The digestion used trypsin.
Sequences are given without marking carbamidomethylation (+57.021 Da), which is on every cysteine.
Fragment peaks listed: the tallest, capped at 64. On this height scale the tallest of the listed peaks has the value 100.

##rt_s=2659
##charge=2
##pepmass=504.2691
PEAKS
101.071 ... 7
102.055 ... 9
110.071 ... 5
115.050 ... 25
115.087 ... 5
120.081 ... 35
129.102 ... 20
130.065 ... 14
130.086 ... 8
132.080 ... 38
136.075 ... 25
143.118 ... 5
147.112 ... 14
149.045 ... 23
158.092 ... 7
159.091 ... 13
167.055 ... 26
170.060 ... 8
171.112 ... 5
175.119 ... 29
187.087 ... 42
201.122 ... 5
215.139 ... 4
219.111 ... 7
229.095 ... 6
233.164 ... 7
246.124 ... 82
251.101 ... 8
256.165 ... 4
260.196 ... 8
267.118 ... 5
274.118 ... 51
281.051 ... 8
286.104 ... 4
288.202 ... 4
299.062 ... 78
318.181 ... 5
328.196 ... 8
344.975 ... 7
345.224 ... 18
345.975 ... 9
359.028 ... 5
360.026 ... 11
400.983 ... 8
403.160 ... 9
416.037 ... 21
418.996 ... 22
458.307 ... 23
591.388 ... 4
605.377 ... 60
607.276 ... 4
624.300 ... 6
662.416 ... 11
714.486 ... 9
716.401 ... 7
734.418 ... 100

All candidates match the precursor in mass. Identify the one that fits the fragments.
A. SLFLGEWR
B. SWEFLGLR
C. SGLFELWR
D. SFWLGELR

B, SWEFLGLR. The b and y ion matches total 2 for A, 8 for B, 1 for C and 2 for D.

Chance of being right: 99%
Peak assignments:
y1 +R: 175.119
y2 +L: 288.202
y3 +G: 345.224
y4 +L: 458.307
y5 +F: 605.377
y6 +E: 734.418
b2 +SW: 274.118
b3 +E: 403.160
y1-NH3: 158.092
y3-NH3: 328.196
y6-H2O: 716.401
a2: 246.124
internal-LG-CO: 143.118
internal-LG: 171.112
internal-FLG: 318.181
E immonium: 102.055
F immonium: 120.081
W immonium: 159.091